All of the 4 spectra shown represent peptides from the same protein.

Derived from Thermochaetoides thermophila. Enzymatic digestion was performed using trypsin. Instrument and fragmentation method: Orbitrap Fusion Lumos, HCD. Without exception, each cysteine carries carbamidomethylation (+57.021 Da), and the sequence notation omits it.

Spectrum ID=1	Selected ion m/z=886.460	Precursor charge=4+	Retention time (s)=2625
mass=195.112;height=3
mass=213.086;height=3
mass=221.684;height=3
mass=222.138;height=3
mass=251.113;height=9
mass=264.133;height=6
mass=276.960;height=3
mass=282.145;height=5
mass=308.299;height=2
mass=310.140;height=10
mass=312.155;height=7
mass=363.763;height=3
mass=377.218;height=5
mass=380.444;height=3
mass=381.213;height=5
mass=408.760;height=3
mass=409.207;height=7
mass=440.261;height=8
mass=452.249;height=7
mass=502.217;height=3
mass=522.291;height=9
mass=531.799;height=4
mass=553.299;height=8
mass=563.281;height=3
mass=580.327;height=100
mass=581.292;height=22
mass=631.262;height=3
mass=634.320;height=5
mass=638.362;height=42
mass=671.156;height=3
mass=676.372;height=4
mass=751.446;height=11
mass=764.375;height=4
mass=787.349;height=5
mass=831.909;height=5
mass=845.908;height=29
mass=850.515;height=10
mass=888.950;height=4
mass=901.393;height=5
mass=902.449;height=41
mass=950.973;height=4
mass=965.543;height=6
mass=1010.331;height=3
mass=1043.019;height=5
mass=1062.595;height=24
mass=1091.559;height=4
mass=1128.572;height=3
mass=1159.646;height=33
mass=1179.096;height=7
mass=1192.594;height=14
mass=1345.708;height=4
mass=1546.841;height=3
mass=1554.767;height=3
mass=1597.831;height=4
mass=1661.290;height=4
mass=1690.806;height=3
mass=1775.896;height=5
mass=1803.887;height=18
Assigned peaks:
440.26: y4
638.36: y6
751.45: y7
850.52: y8
965.54: y9
1062.60: y10
531.80: y10^2+
1159.65: y11
580.33: y11^2+
1345.71: y13
251.11: b2
502.22: b4
631.26: b5
787.35: b7
901.39: b8
634.32: b11^2+
764.38: b13^2+
1690.81: b14
845.91: b14^2+
1803.89: b15
902.45: b15^2+
950.97: b16^2+
1043.02: b18^2+
1192.59: b21^2+
1775.90: a15
195.11: int(PP)
213.09: int(PD)
264.13: int(PPS-H2O)
282.15: int(PPS)
310.14: int(PPD)
312.16: int(PDV)
409.21: int(PPDV)
452.25: int(PPSIG)
522.29: int(PPDVL)
581.29: int(PPSIGE)
Best candidate: (+42.01)-AHHNEGVNPLRPYYIPPSIGEPPDVLPTPAPR
ID confidence: confident

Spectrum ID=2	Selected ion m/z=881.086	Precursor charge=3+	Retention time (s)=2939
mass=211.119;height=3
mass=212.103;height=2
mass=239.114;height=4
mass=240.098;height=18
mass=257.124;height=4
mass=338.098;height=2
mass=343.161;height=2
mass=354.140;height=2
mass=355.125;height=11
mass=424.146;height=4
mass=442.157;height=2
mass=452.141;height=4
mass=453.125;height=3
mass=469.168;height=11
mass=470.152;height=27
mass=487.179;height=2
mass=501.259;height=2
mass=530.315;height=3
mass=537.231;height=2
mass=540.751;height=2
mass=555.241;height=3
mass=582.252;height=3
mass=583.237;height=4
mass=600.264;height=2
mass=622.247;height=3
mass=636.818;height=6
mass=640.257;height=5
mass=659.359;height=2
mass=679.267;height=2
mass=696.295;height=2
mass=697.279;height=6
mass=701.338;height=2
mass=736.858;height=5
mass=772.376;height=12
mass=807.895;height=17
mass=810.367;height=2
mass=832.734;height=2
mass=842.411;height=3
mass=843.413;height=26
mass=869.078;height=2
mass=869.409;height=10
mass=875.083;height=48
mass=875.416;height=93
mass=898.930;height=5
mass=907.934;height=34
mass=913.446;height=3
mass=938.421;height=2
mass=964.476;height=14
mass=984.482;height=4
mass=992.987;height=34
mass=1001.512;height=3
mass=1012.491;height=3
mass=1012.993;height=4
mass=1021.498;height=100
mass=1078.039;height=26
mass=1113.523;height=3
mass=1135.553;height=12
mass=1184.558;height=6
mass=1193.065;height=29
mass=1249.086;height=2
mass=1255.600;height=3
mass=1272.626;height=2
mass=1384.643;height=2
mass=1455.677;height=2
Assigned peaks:
530.32: y4
659.36: y5
1001.51: y9
501.26: y9^2+
1272.63: y12
636.82: y12^2+
701.34: y13^2+
736.86: y14^2+
772.38: y15^2+
807.90: y16^2+
843.41: y17^2+
907.93: y18^2+
964.48: y19^2+
992.99: y20^2+
1021.50: y21^2+
1078.04: y22^2+
1135.55: y23^2+
1193.07: y24^2+
257.12: b2
487.18: b4
600.26: b5
842.41: y7-NH3
913.45: y8-NH3
984.48: y9-NH3
1113.52: y10-NH3
1184.56: y11-NH3
1255.60: y12-NH3
1384.64: y13-NH3
1455.68: y14-NH3
898.93: y18-H2O^2+
1012.49: y21-H2O^2+
1012.99: y21-NH3^2+
239.11: b2-H2O
240.10: b2-NH3
354.14: b3-H2O
355.13: b3-NH3
469.17: b4-H2O
470.15: b4-NH3
582.25: b5-H2O
583.24: b5-NH3
640.26: b6-NH3
696.30: b7-H2O
697.28: b7-NH3
810.37: b8-NH3
938.42: b9-H2O
875.08: precursor-H2O^3+
875.42: precursor-NH3^3+
343.16: int(DLGG)
Best candidate: QQDDLGGLEAAAAEAAEAAAEEARQR
ID confidence: confident

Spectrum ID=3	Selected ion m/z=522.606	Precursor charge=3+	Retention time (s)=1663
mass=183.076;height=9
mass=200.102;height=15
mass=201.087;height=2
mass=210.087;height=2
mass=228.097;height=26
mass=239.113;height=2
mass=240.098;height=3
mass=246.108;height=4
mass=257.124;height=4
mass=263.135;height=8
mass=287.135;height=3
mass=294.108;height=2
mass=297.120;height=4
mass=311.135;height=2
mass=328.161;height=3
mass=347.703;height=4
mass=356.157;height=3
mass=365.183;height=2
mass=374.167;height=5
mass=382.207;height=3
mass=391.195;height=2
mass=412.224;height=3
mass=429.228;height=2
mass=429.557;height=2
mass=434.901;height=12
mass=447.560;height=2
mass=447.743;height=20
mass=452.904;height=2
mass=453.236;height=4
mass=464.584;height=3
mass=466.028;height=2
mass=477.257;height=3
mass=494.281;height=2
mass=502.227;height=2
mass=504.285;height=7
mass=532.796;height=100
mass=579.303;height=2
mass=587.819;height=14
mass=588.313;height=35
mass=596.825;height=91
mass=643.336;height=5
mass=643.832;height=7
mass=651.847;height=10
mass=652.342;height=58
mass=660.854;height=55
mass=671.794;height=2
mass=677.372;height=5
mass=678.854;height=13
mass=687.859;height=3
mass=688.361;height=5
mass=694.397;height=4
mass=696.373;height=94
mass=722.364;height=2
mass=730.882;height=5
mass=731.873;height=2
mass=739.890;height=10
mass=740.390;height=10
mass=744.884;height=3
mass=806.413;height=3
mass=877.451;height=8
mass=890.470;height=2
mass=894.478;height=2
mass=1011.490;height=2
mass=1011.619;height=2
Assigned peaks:
494.28: y3
694.40: y5
347.70: y5^2+
412.22: y6^2+
894.48: y7
447.74: y7^2+
504.29: y8^2+
532.80: y9^2+
596.83: y10^2+
660.85: y11^2+
696.37: y12^2+
464.58: y12^3+
739.89: y13^2+
246.11: b3
374.17: b4
502.23: b5
477.26: y3-NH3
677.37: y5-NH3
806.41: y6-NH3
877.45: y7-NH3
587.82: y10-H2O^2+
588.31: y10-NH3^2+
651.85: y11-H2O^2+
652.34: y11-NH3^2+
687.86: y12-NH3^2+
730.88: y13-H2O^2+
228.10: b3-H2O
356.16: b4-H2O
183.08: int(AE-H2O)
200.10: int(AQ)
201.09: int(AE)
257.12: int(QQ)
287.14: int(SAQ)
328.16: int(AQQ)
688.36: y12-NH3^2+ isotope
740.39: y13^2+ isotope
Best candidate: SSAQQGIAETVYRR
ID confidence: confident

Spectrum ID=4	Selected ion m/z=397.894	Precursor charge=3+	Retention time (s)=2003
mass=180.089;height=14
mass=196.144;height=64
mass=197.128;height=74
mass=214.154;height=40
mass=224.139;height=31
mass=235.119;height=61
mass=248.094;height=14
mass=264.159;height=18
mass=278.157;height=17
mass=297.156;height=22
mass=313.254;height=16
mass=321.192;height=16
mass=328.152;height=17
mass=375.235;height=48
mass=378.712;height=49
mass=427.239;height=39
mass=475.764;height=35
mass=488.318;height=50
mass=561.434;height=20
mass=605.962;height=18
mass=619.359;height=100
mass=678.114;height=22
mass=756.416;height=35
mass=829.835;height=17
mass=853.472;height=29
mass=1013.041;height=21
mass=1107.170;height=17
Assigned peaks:
375.24: y3
488.32: y4
619.36: y5
756.42: y6
378.71: y6^2+
853.47: y7
427.24: y7^2+
475.76: y8^2+
224.14: b2-H2O
321.19: b3-H2O
278.16: b5-H2O^2+
214.15: a2
235.12: int(PH)
Best candidate: QLPPHMLSIR
ID confidence: confident

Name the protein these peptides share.
Putative mitochondrial fusion protein (CTHT_0025000, G0S5P5, Chaetomium thermophilum).

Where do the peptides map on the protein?
AHHNEGVNPLRPYYIPPSIGEPPDVLPTPAPR (2-33), QQDDLGGLEAAAAEAAEAAAEEARQR (103-128), QLPPHMLSIR (191-200), SSAQQGIAETVYRR (482-495).

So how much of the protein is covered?
Of the 530 residues in the protein, the peptides cover 82, or 15%.